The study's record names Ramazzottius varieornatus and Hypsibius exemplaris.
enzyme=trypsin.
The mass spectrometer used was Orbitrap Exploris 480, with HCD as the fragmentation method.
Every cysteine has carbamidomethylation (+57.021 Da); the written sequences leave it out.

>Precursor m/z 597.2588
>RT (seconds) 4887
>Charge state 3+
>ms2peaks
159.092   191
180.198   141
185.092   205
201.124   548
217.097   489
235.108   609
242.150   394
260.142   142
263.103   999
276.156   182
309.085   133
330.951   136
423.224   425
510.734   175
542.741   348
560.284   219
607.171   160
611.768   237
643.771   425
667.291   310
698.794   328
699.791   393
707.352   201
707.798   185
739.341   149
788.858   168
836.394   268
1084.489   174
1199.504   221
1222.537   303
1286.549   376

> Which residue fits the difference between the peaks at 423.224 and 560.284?
With a residue mass of 137.059, histidine (H) matches the gap of 137.060.

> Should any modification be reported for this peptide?
Modified: yes (oxidation on M8).

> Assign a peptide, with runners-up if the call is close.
{"FDLQSDTM[Oxidation]EFHFEK": 0.90}

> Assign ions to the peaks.
a2 (235.108); int. LQ (242.150); b2 (263.103); y2 (276.156); y3 (423.224); y8++ (542.741); y4 (560.284); y10++ (643.771); y11-H2O++ (698.794); y5 (707.352); y11++ (707.798); y6 (836.394); y8 (1084.489); y9 (1199.504); y10-CH4SO (1222.537); y10 (1286.549)

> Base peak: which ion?
You are looking at b2 at m/z 263.103, which corresponds to the first 2 residues (FD), charge 1+.

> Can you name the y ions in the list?
y2, y3, y4, y5, y6, y8, y9, y10 and y11.